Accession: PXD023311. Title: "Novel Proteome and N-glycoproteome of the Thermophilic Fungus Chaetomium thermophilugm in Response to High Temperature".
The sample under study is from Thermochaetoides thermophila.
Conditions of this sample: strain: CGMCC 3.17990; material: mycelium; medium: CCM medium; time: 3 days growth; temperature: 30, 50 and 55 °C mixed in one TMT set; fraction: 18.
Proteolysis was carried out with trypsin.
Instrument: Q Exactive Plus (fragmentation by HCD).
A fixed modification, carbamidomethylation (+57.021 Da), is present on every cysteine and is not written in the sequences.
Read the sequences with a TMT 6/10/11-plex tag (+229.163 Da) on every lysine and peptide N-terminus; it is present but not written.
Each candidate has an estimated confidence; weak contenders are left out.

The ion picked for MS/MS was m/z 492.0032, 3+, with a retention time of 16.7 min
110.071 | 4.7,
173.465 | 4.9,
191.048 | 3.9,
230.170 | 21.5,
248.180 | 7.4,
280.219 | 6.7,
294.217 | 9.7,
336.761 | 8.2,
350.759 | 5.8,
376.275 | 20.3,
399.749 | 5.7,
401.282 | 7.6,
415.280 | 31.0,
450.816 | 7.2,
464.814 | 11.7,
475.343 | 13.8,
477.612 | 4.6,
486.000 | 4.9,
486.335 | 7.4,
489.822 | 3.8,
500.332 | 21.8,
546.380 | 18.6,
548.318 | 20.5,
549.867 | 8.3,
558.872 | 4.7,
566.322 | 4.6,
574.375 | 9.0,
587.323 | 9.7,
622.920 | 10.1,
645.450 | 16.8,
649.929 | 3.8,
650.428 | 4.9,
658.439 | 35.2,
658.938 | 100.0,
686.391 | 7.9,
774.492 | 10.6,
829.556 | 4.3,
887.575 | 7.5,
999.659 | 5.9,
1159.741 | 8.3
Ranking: {"KIEVAVK": 0.99}
Elemental formula: C60[13C]12H127N12[15N]3O16
Share of listed intensity explained: 44%
Backbone bonds with an ion: 6 of 6
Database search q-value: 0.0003
From protein: Acetoacetate-CoA ligase-like protein (CTHT_0026510, G0S6K2)
Location: 646-652
Taxon: Chaetomium thermophilum
Order not fixed by the main ion series: none
Explained peaks: 230.170 = intact tag; 294.217 = b(1)^2; 350.759 = b(2)^2; 376.275 = y(1); 415.280 = b(3)^2; 464.814 = b(4)^2; 475.343 = y(2); 486.000 = p-H2O^3; 486.335 = p-H2O^3 iso1; 500.332 = b(5)^2; 546.380 = y(3); 549.867 = b(6)^2; 645.450 = y(4); 774.492 = y(5); 829.556 = b(3); 887.575 = y(6); 999.659 = b(5)